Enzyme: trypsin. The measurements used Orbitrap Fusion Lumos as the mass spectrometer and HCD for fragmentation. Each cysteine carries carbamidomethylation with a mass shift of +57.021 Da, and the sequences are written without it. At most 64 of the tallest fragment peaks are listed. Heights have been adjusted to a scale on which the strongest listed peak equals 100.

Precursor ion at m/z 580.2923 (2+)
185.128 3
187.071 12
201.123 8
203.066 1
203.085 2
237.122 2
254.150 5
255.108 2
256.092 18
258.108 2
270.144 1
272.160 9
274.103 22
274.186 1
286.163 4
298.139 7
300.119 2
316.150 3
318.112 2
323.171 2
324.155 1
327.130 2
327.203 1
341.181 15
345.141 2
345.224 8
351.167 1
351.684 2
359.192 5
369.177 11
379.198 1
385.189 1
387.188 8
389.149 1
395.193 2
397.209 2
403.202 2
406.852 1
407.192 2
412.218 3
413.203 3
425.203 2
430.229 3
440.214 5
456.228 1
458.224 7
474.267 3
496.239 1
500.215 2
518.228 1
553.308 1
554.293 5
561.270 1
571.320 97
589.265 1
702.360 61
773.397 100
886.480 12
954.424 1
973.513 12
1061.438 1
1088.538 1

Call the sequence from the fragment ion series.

The 2+ precursor ion, m/z 580.2923, has neutral mass 1158.570 Da.

y ladder, read from the C-terminal end, beginning with water plus a proton (19.018):
y2 274.186: +255.168 = tentatively R + V, order unknown
y3 345.224: +71.038 = A
y4 474.267: +129.043 = E
y5 571.320: +97.053 = P
y6 702.360: +131.040 = M
y7 773.397: +71.037 = A
y8 886.480: +113.083 = L/I
y9 973.513: +87.033 = S
y10 1088.538: +115.025 = D
Subtract the last y ion from the whole peptide (MH+): 71.04 = A

The b series goes from the N-terminus, and its starting value is a proton (1.007):
b? 187.071: +186.064 = tentatively W, or A + D, or E + G, order unknown
b? 274.103: +87.032 = S
b? 387.188: +113.085 = L/I
b? 458.224: +71.036 = A
b? 589.265: +131.041 = M

The steps fix ADSLAMPEA[255.168], where a mass stands for residues that they leave open. I and L are not distinguished.

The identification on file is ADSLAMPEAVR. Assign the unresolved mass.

The gap of 255.168 is VR, calculated 255.170.
Total: 1158.570 Da calculated, 1158.570 Da from the precursor.

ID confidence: confident, 99%
Ions assigned: 773.397 y7, 571.320 y5, 702.360 y6, 274.103 b3, 256.092 b3-H2O, 187.071 b2, 886.480 y8, 973.513 y9, 369.177 b4-H2O, 272.160 int. SLA, 345.224 y3, 387.188 b4, 201.123 int. SL, 298.139 int. PEA, 458.224 b5, 440.214 b5-H2O, 554.293 y5-NH3, 254.150 int. SLA-H2O, 359.192 a4, 286.163 y5^2, 316.150 int. DSL, 474.267 y4, 430.229 a5, 185.128 int. LA, 397.209 int. PEAV, 351.684 y6^2, 203.085 int. AM, 403.202 int. SLAM, 1088.538 y10, 553.308 y5-H2O, 203.066 int. DS, 274.186 y2, 561.270 a6, 589.265 b6